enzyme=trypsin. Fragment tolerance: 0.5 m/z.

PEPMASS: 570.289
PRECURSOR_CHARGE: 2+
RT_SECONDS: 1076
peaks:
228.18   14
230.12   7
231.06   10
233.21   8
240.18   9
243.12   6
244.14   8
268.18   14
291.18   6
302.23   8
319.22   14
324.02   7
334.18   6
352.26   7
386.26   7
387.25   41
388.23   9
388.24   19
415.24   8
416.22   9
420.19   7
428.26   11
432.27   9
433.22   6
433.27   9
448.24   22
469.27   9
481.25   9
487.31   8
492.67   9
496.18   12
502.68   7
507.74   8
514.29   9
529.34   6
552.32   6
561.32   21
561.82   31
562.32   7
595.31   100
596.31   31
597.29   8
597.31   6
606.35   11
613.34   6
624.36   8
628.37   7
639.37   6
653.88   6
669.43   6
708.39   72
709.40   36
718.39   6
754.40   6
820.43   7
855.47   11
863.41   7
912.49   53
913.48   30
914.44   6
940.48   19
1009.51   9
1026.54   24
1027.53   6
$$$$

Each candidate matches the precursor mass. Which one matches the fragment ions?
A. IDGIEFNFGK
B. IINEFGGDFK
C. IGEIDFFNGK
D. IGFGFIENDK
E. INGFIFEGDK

INGFIFEGDK, listed as E. The counts of b and y ions that match are 1 for A, 2 for B, 1 for C, 1 for D and 10 for E.

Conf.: 99%
What each peak is: 228.18 [b2] | 244.14 [y2-H2O] | 268.18 [b3-NH3] | 302.23 [y3-NH3] | 319.22 [y3] | 415.24 [b4-NH3] | 428.26 [y7++] | 432.27 [b4] | 448.24 [y4] | 561.32 [precursor-H2O++] | 595.31 [y5] | 596.31 [y5 isotope] | 708.39 [y6] | 709.40 [y6 isotope] | 855.47 [y7] | 912.49 [y8] | 913.48 [y8 isotope] | 1009.51 [y9-NH3] | 1026.54 [y9] | 1027.53 [y9 isotope]